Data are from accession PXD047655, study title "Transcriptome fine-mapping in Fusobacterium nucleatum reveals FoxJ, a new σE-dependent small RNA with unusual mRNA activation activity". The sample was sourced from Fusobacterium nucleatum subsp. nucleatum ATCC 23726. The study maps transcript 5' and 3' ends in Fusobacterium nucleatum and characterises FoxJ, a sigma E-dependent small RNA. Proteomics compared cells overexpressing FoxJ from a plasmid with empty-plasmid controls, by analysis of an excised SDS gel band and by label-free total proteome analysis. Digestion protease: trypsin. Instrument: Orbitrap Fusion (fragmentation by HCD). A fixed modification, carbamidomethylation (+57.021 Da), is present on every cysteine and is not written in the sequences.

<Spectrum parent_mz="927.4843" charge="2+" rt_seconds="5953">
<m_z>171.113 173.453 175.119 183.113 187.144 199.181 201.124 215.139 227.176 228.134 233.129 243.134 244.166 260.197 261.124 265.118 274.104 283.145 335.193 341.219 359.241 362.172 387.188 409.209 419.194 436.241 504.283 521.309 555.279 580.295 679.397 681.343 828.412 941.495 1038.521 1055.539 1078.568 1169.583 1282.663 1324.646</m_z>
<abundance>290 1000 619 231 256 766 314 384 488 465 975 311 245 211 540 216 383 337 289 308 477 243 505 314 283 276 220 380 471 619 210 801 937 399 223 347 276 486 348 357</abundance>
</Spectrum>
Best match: LGLGSGSLNNLFTGSTSTK, 99%
Modifications: none
Formula: C79H132N22O29
Monoisotopic mass: 1852.9531 Da
Share of listed intensity explained: 34%
Cleavages seen: 11 of 18
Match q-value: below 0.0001
Order not fixed by the main ion series: L1-G2, L3-G4, S5-S7, G14-S15, S17-K19
Ion assignments:
y3	335.193
y4	436.241
y6	580.295
y7	681.343
y8	828.412
y9	941.495
y10	1055.539
y11	1169.583
y12	1282.663
b2	171.113
b4	341.219
y10-NH3	1038.521
internal GLG	228.134